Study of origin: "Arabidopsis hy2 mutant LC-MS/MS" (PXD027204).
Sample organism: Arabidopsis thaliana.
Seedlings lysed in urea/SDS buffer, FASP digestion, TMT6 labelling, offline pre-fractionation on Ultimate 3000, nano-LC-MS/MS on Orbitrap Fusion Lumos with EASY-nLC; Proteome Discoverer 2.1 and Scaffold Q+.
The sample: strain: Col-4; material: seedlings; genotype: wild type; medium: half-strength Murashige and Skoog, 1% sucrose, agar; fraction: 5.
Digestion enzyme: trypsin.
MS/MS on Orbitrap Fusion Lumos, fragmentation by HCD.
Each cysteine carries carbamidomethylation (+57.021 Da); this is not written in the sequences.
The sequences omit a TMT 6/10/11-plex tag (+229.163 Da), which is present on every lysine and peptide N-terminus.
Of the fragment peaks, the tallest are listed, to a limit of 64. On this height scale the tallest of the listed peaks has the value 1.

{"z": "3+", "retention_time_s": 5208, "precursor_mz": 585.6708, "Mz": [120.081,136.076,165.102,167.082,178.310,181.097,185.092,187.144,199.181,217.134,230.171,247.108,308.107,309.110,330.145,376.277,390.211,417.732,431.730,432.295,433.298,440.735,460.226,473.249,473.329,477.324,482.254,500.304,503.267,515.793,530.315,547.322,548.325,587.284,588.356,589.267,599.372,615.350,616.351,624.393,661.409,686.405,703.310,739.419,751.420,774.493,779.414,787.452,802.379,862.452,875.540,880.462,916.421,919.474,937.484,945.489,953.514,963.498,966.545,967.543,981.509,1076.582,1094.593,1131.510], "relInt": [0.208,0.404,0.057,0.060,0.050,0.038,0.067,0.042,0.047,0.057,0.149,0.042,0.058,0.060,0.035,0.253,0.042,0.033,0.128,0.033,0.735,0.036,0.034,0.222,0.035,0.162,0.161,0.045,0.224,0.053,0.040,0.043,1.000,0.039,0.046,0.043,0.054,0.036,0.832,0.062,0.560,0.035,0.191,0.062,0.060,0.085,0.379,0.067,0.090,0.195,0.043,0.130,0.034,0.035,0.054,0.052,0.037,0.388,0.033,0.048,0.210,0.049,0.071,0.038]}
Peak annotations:
136.076  Imm-Y
230.171  tag ion
376.277  y1
433.298  y2
503.267  b3
530.315  y3-H2O
548.325  y3
588.356  a4
616.351  b4
661.409  y4
751.420  a5
774.493  y5
779.414  b5
862.452  b6-H2O
875.540  y6
880.462  b6
953.514  a7
963.498  b7-H2O
981.509  b7
1076.582  b8-H2O
1094.593  b8
ID: GSELYTTLIDGK
Certainty: very high
Chemical formula: C73[13C]8H133N15[15N]2O25
Mass error: +2.2 ppm
Bond coverage: 9 of 11
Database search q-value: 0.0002
Measured neutral mass: 1753.991 Da